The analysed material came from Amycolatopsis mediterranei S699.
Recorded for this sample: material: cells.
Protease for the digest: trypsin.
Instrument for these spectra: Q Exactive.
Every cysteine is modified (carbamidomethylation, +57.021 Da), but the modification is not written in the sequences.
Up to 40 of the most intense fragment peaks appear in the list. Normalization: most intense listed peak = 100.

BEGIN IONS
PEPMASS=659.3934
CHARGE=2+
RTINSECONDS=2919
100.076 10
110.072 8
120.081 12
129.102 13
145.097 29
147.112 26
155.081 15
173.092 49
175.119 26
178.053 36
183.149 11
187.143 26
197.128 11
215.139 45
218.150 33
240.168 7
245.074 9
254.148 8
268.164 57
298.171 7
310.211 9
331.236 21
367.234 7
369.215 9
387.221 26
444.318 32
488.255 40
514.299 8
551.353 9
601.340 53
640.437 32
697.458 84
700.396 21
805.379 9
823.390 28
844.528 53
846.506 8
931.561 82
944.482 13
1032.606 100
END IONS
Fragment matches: {"y1": 147.11, "y2": 218.15, "y3": 331.24, "y4": 444.32, "y6": 640.44, "y7": 697.46, "y8": 844.53, "y9": 931.56, "y10": 1032.61, "b2": 173.09, "b4": 387.22, "y1-H2O": 129.10, "b2-H2O": 155.08, "b3-H2O": 268.16, "b4-H2O": 369.22, "a2": 145.10, "internal-TI-CO": 187.14, "internal-PV": 197.13, "internal-TI": 215.14, "internal-GPV": 254.15, "internal-PVL": 310.21, "internal-GPVL": 367.23, "imm(F)": 120.08}
Top hit: ATITSFGPVLLAK
Probability: 0.99
Mods: none
Elemental formula: C62H104N14O17
Error: +1.4 ppm
Intensity explained: 72%
Protein's organism: Amycolatopsis mediterranei
Neutral mass: 1316.772 Da
Probably co-isolated: ELHADLSGPIDEVINQAR, 3+, precursor 659.67. Ions: y1 175.12, y4 488.26, y5 601.34, b8 823.39, y8 944.48